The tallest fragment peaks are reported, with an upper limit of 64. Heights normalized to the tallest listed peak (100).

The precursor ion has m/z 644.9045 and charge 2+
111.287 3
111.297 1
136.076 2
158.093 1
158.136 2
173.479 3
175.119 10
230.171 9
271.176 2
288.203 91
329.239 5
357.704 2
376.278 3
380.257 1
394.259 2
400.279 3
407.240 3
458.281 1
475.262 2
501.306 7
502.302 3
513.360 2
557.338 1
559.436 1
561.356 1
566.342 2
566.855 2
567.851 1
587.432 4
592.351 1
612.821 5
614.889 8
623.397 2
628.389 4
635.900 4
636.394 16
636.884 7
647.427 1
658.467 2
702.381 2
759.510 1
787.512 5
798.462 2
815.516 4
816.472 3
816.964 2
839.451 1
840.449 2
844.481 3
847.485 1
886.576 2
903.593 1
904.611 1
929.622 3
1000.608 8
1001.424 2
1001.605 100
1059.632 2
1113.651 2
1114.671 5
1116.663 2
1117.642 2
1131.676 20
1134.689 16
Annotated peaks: b(5) (1001.605), y(2) (288.203), precursor-NH3(2+) (636.394), y(1) (175.119), tag ion (230.171), b(5)(2+) (501.306), b(3) (787.512), b(1) (587.432), precursor-H2O(2+) (635.900), y(4) (502.302), b(4) (886.576), y(2)-NH3 (271.176), b(2) (658.467), y(6) (702.381), y(1)-NH3 (158.093), a(3) (759.510), a(1) (559.436)
Top candidate: [+229.1629]-K[+229.1629]AEVDLR
Est. probability: 0.95
Elemental formula: C51[13C]8H103N13[15N]2O16; Monoisotopic mass: 1287.7916 Da; Intensity explained: 63%; Bonds covered: 6 of 6; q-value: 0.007; Stretches of unproven order: none

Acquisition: Sample source (organism): Chlamydomonas reinhardtii. Peptides were produced with trypsin as the protease. Spectra were acquired by HCD fragmentation; the instrument was Orbitrap Fusion.